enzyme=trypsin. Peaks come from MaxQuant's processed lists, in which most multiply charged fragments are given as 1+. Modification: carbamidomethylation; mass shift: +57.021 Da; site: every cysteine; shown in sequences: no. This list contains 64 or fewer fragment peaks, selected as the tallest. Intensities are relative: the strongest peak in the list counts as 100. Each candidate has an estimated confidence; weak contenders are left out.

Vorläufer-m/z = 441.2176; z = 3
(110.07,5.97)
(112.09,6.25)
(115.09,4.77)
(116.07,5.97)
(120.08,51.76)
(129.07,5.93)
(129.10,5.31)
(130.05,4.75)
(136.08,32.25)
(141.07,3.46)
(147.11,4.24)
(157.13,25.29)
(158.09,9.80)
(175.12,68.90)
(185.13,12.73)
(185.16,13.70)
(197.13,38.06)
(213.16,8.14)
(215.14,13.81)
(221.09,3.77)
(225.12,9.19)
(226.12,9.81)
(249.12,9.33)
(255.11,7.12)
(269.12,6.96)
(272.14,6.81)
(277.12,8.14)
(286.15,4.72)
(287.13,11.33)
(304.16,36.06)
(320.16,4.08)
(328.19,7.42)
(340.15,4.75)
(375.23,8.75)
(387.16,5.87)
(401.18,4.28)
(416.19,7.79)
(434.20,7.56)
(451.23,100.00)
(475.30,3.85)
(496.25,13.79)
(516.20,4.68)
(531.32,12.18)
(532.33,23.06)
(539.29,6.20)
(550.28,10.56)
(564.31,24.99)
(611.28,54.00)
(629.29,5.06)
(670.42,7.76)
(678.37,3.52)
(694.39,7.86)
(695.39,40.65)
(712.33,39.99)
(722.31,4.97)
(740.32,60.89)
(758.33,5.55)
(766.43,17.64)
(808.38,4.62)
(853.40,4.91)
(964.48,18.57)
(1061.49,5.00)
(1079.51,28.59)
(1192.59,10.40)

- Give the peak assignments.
  y1 +R at 175.12; y2 +E at 304.16; y3 +F at 451.23; y3^2 at 226.12; y4 +L at 564.31; y6 +DE at 808.38; y7 +R at 964.48; y8 +D at 1079.51; y9 +L at 1192.59; b5 at 629.29; b6 +E at 758.33; y1-NH3 at 158.09; y2-H2O at 286.15; y2-NH3 at 287.13; y3-NH3 at 434.20; y8-H2O at 1061.49; b2-H2O at 225.12; b3-H2O at 340.15; b4-H2O at 496.25; b4-NH3^2 at 249.12; b5-H2O at 611.28; b6-H2O at 740.32; b7-H2O at 853.40; a2 at 215.14; int(DR) at 272.14; int(FE) at 277.12; int(DRD) at 387.16; int(RDE) at 401.18; int(DRDE) at 516.20; imm. R-NH3 at 112.09; imm. F at 120.08

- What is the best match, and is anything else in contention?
    ELDRDELFER	confident

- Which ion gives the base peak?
  The ion at m/z 451.23 is y3, corresponding to the last 3 residues (FER), charge 1+.

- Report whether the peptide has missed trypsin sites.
  1 (after R4).

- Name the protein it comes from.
  Dynamin-like GTPase OPA1, mitochondrial (LOC118276643, A0A9R0E016, Spodoptera frugiperda), residues 583 to 592; it is shared, with other genes numbering 2.